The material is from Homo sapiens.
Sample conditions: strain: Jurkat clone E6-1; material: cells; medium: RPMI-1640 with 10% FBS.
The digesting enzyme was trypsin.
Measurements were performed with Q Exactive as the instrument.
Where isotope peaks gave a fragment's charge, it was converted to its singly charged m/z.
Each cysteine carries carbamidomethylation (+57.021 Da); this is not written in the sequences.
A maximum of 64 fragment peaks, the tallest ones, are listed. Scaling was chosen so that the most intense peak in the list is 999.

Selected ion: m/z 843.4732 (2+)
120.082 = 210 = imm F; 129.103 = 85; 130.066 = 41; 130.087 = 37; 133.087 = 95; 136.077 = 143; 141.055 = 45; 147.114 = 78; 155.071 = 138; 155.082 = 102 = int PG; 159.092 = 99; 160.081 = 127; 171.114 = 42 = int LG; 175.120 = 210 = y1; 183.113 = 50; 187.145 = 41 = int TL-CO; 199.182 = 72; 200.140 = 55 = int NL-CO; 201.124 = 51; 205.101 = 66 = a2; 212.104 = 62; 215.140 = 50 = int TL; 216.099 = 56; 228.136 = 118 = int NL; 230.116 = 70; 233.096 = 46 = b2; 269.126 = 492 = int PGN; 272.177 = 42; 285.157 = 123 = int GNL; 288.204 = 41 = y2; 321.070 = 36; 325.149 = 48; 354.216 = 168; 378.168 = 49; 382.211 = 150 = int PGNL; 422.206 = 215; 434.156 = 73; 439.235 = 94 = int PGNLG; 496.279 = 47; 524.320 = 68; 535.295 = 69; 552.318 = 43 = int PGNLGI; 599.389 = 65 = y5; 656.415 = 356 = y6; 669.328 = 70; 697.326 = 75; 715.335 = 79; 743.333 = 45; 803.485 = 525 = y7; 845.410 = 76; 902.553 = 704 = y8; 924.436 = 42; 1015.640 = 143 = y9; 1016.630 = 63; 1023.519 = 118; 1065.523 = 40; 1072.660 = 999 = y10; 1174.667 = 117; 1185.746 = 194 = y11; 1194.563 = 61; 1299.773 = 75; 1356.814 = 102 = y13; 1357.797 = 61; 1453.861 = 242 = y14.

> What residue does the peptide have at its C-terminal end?
Residue: arginine (R).

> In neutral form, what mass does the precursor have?
1684.932 Da = 2 × (m/z − 1.00728).

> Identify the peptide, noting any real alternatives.
MTPGNLGIVFGPTLLR (99%)